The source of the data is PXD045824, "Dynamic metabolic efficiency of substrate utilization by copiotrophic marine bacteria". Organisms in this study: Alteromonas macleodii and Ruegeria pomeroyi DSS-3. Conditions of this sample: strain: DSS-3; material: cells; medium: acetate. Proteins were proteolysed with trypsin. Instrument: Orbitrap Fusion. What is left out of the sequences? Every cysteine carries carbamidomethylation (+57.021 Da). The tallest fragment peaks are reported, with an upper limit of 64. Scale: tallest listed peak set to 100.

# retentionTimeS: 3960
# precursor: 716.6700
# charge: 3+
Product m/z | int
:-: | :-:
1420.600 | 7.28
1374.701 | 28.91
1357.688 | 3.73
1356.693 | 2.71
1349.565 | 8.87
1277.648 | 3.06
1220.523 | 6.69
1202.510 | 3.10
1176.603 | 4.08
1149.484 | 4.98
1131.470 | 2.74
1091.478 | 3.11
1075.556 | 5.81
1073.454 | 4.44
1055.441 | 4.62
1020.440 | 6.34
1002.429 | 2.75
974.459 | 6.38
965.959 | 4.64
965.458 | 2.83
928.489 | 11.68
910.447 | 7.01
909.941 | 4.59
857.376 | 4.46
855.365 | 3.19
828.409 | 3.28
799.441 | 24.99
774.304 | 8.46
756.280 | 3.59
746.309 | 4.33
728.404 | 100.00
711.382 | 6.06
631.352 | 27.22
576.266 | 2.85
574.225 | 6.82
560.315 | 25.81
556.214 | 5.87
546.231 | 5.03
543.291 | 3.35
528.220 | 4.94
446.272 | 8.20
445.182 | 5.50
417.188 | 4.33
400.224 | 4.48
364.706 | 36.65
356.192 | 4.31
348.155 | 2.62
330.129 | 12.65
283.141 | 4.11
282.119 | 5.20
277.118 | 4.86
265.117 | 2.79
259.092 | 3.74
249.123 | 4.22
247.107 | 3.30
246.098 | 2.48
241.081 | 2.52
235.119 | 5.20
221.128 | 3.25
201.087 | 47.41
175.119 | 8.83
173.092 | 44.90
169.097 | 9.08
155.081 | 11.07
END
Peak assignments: 175.119 (y1 +R), 446.272 (y4 +GTI), 560.315 (y5 +N), 631.352 (y6 +A), 728.404 (y7 +P), 364.706 (y7^2+), 799.441 (y8 +A), 400.224 (y8^2+), 928.489 (y9 +E), 1075.556 (y10 +F), 1176.603 (y11 +T), 1277.648 (y12 +T), 1374.701 (y13 +P), 828.409 (y16^2+ +GSH), 909.941 (y17^2+ +Y), 974.459 (y18^2+ +E), 201.087 (b2 +AE), 330.129 (b3 +E), 774.304 (b7), 1073.454 (b10 +PTT), 1220.523 (b11 +F), 1349.565 (b12 +E), 1420.600 (b13 +A), 543.291 (y5-NH3), 711.382 (y7-NH3), 356.192 (y7-NH3^2+), 1356.693 (y13-H2O), 965.458 (y18-H2O^2+), 1055.441 (b10-H2O), 528.220 (b10-H2O^2+), 1202.510 (b11-H2O), 173.092 (a2), 746.309 (a7), 169.097 (int(AP)), 221.128 (int(TF-CO)), 235.119 (int(HP)), 241.081 (int(EE-H2O)), 249.123 (int(TF)), 259.092 (int(EE)), 277.118 (int(FE)), 282.119 (int(GSH)), 283.141 (int(PAN)), 348.155 (int(FEA)), 445.182 (int(YGSH)), 576.266 (int(PTTFE)), 910.447 (y17^2+ isotope), 965.959 (y18-H2O^2+ isotope), 1357.688 (y13-H2O isotope)
Proposed peptide: AEEYGSHPTTFEAPANGTIR (prob. 0.99)
Modifications: none
Molecular formula: C93H138N26O33
Theoretical neutral mass: 2146.9920 Da
Precursor mass error: -1.8 ppm
Bond coverage: 14 of 19
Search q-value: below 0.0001
From protein: Isocitrate dehydrogenase [NADP] (icd, Q5LKR6)
Location: 417-436